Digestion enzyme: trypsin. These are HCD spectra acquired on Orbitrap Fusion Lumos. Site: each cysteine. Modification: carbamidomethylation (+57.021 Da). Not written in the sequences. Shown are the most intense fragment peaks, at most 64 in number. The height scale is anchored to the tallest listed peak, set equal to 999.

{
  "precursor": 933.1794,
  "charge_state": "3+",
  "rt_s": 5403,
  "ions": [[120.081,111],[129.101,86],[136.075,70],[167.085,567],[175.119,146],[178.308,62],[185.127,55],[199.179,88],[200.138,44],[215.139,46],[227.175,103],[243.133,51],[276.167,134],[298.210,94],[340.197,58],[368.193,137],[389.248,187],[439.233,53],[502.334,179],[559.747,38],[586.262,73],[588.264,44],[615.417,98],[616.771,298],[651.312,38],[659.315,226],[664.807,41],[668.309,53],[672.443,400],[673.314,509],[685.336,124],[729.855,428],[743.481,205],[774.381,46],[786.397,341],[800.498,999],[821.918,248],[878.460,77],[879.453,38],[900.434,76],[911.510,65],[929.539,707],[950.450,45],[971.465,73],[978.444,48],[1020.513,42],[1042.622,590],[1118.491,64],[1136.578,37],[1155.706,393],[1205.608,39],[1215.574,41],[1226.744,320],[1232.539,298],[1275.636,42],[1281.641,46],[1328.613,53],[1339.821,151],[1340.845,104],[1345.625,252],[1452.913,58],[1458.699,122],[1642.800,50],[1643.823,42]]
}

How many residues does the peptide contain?
It has 29 residues.

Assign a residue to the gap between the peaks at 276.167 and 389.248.
Measured gap 113.081 versus residue mass 113.084: a match to leucine or isoleucine (L/I).

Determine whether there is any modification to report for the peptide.
Yes, namely oxidation on M6 and oxidation on M12.

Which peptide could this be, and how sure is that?
* NGPVAM[+15.9949]VGSAAM[+15.9949]GGILLALIEGAGILLTR, 0.99

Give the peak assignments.
175.12 is y1, 185.13 is internal LA, 199.18 is internal IL-CO, 215.14 is internal LT, 227.18 is internal IL, 243.13 is internal IE, 276.17 is y2, 298.21 is internal LLA, 340.20 is a4, 368.19 is b4, 389.25 is y3, 439.23 is b5, 502.33 is y4, 586.26 is b6, 615.42 is y5, 668.31 is b7-NH3, 672.44 is y6, 685.34 is b7, 743.48 is y7, 800.50 is y8, 900.43 is b10, 929.54 is y9, 971.47 is b11, 1042.62 is y10, 1118.49 is b12, 1155.71 is y11, 1226.74 is y12, 1232.54 is b14, 1328.61 is b15-NH3, 1339.82 is y13, 1345.63 is b15, 1452.91 is y14, 1458.70 is b16, 1642.80 is b18

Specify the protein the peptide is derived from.
Mitochondrial import inner membrane translocase subunit Tim17-A (TIMM17A, Q99595), residues 107 to 135.

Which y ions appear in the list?
y1, y2, y3, y4, y5, y6, y7, y8, y9, y10, y11, y12, y13 and y14.